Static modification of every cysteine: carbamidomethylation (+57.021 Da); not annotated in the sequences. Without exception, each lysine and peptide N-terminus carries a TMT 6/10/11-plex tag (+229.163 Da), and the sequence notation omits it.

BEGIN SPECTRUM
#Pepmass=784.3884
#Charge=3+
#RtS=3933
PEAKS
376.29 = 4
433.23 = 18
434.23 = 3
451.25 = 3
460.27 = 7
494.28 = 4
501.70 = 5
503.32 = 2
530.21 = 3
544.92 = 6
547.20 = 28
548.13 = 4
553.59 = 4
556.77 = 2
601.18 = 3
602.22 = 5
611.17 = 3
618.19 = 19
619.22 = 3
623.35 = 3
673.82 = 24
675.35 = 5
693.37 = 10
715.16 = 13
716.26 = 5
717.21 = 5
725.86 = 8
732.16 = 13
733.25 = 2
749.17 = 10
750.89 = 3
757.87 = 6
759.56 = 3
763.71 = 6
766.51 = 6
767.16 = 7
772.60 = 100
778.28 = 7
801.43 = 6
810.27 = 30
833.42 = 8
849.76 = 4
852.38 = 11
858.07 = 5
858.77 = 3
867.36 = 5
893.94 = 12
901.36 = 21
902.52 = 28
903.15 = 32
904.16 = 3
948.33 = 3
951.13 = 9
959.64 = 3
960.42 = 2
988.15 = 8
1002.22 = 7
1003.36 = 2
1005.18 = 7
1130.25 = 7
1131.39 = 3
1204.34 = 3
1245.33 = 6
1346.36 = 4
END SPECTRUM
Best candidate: TEPSAWTQDTGDTNANGK, 0.99
Modified residues: only the fixed ones | Chemical formula: C93[13C]8H157N25[15N]2O37 | Theoretical neutral mass: 2350.1443 Da | Precursor error: -0.4 ppm | Protein match: Protein LYRIC (Mtdh, Q80WJ7) | Neutral mass: 2350.143 Da
Marked peaks: 376.29 y1; 433.23 y2; 434.23 y2 isotope; 460.27 b2; 547.20 y3; 548.13 y3 isotope; 553.59 y9++; 601.18 y4-NH3; 611.17 y10++; 618.19 y4; 619.22 y4 isotope; 673.82 b10++; 675.35 y11++; 693.37 b11-H2O++; 715.16 b5; 716.26 b5 isotope; 725.86 y12++; 732.16 y5; 733.25 y5 isotope; 833.42 y6; 867.36 b14++; 893.94 b15-H2O++; 901.36 b6; 903.15 b15++; 948.33 y7; 1245.33 b9; 1346.36 b10

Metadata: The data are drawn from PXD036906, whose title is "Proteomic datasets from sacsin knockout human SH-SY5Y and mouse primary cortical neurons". Sample organism: Mus musculus. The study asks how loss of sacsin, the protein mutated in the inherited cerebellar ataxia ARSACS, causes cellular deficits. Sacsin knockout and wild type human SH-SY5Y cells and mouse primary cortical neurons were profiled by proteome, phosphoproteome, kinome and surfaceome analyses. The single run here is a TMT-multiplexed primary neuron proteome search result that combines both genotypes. Proteins were proteolysed with trypsin. The peptide ions were fragmented by CID. Fragment m/z values are accurate only to about 0.5.